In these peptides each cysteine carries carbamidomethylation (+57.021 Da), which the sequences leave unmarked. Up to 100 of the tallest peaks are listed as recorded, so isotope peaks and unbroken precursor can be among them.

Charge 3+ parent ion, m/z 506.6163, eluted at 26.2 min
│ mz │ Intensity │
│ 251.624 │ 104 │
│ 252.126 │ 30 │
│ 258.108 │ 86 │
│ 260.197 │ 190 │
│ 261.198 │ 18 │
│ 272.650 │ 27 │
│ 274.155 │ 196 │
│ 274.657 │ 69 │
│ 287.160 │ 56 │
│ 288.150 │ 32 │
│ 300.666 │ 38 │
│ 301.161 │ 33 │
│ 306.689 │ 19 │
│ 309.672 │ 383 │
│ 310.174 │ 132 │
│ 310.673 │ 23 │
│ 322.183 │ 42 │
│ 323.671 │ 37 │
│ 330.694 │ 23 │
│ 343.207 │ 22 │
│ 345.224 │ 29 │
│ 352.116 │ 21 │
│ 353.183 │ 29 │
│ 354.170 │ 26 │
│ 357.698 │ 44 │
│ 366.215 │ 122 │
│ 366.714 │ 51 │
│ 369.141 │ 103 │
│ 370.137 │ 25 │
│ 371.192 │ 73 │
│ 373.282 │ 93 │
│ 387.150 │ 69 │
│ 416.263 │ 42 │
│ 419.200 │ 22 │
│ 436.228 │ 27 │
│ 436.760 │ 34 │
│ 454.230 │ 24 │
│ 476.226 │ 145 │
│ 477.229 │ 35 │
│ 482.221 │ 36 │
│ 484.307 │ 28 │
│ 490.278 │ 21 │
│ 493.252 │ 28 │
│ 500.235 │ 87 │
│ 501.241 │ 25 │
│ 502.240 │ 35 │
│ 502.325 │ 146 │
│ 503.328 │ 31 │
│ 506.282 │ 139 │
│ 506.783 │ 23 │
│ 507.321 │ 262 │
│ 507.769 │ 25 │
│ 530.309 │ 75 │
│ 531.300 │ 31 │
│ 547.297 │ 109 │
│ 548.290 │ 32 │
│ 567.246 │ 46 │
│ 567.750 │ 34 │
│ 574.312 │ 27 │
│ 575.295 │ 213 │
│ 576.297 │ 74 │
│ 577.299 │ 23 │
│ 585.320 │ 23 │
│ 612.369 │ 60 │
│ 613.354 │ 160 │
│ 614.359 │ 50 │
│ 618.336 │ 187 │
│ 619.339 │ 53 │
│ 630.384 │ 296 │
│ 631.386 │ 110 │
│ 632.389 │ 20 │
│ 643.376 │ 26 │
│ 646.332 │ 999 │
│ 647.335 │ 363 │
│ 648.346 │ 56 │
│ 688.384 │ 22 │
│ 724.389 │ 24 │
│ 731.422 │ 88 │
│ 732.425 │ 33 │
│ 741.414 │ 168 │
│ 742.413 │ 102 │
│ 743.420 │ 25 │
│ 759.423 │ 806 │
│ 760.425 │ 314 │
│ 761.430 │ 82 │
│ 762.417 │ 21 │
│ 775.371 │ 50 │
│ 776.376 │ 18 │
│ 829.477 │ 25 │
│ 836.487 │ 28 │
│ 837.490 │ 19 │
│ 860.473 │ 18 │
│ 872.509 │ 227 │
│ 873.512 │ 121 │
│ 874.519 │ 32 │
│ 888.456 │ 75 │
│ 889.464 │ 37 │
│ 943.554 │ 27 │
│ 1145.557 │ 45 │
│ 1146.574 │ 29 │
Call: GFRDVALEQEILK
Match confidence: secure, 99%
Also possible: none
Formula: C68H112N18O21
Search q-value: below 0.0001
From protein: Fumarate hydratase class I (fumB, Q1D7K8)
Residues: 288-300
Observed mass: 1516.827 Da
Interpreted peaks:
y2 +LK: 260.197
y3 +I: 373.282
y4 +E: 502.325
y5 +Q: 630.384
y7 +LE: 872.509
y7++: 436.760
y8 +A: 943.554
b4: 476.226
b5 +V: 575.295
b5++: 288.150
b6 +A: 646.332
b6++: 323.671
b7 +L: 759.423
b8 +E: 888.456
b10 +QE: 1145.557
y4-H2O: 484.307
y5-H2O: 612.369
y5-NH3: 613.354
y5-H2O++: 306.689
b7-H2O: 741.414
a5: 547.297
a6: 618.336
a7: 731.422
int. EQ: 258.108
int. LEQ-H2O: 353.183
int. EQE-H2O: 369.141
int. LEQ: 371.192
int. EQE: 387.150
int. LEQE: 500.235
y2 13C: 261.198
b4 13C: 477.229
int. LEQE 13C: 501.241
y4 13C: 503.328
b5 13C: 576.297
b5 13C2: 577.299
y5-NH3 13C: 614.359
a6 13C: 619.339
y5 13C: 631.386
y5 13C2: 632.389
b6 13C: 647.335
a7 13C: 732.425
b7-H2O 13C: 742.413
b7-H2O 13C2: 743.420
b7 13C: 760.425
b7 13C2: 761.430
y7 13C: 873.512
y7 13C2: 874.519
b8 13C: 889.464

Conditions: The sample comes from Myxococcus xanthus DK 1622. The study asks how the phosphorylated single-domain response regulator EpsW activates exopolysaccharide biosynthesis in Myxococcus xanthus. It compares whole-cell proteomes of an epsW deletion mutant and wild type, and uses MiniTurbo proximity labelling (mTurbo-EpsW versus an sfGFP-mTurbo control) in wild type, difE and difD difG mutant backgrounds to find EpsW interaction partners. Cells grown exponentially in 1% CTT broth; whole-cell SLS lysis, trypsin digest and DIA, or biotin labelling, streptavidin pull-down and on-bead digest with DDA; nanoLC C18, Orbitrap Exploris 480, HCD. The sample: strain: DK1622 background; material: cells. Digested with trypsin. The instrument in this experiment was Orbitrap Exploris 480; ions were fragmented by HCD.